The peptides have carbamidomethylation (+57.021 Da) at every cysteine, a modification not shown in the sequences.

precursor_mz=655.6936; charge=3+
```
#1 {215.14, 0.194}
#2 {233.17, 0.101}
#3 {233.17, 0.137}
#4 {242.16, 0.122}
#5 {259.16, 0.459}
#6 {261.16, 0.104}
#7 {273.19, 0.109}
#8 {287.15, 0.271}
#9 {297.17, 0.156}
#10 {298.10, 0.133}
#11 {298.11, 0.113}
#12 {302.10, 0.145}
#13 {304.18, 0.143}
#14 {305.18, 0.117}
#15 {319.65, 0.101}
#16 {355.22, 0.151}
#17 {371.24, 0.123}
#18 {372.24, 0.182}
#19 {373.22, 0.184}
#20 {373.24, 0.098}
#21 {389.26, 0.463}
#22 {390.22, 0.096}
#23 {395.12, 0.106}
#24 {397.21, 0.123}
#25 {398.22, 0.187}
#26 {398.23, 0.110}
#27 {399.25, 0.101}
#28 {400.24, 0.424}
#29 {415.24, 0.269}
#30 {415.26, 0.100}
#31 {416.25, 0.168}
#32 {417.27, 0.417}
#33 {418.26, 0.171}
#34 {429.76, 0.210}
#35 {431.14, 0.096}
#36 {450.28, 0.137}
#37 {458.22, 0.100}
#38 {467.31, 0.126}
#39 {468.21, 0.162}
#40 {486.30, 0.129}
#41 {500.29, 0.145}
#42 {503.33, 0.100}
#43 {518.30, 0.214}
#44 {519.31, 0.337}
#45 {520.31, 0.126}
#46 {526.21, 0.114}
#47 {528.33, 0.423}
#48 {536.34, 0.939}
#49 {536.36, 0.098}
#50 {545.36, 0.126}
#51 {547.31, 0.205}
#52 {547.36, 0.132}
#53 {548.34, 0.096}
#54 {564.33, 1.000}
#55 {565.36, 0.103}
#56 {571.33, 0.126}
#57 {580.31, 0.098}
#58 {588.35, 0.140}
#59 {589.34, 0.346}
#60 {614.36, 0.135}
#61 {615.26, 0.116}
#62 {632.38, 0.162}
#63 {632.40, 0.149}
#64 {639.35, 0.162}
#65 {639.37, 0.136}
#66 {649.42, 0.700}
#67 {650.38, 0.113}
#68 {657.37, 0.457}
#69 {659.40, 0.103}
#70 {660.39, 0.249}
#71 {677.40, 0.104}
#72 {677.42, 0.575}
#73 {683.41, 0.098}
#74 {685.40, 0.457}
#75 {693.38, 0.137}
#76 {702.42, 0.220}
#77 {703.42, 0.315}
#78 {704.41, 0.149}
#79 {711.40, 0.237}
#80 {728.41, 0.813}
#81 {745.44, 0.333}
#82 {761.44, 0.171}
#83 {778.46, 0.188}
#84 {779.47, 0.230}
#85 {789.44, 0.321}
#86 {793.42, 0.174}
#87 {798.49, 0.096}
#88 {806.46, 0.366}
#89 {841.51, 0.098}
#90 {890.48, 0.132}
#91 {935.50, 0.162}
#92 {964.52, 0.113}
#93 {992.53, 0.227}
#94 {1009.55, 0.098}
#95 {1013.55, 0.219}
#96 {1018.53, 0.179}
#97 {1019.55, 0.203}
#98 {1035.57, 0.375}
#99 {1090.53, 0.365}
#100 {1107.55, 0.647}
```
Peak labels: y4 = 545.36, y6 = 745.44, y6²⁺ = 373.22, y7²⁺ = 429.76, y10²⁺ = 580.31, b2 = 304.18, b3 = 417.27, b4 = 564.33, b5 = 677.42, b6 = 806.46, b7 = 935.50, b8 = 992.53, b9 = 1107.55, y3-NH3 = 415.24, y4-NH3 = 528.33, y5-NH3 = 657.37, y6-NH3 = 728.41, y7-NH3 = 841.51, y9-NH3 = 1013.55, b2-NH3 = 287.15, b3-H2O = 399.25, b3-NH3 = 400.24, b4-NH3 = 547.31, b5-H2O = 659.40, b5-NH3 = 660.39, b6-NH3 = 789.44, b9-NH3 = 1090.53, a3 = 389.26, a4 = 536.34, a5 = 649.42, a6 = 778.46, IT internal = 215.14, FI-CO internal = 233.17, FI internal = 261.16, EGD internal = 302.10, ITR internal = 371.24, EITR internal = 500.29
Top candidate: RFIFLEEGDIAEITRR
Conf.: 99%
Modifications: none
Chemical formula: C88H141N25O26
Bond coverage: 10 of 15

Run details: Digestion enzyme: trypsin.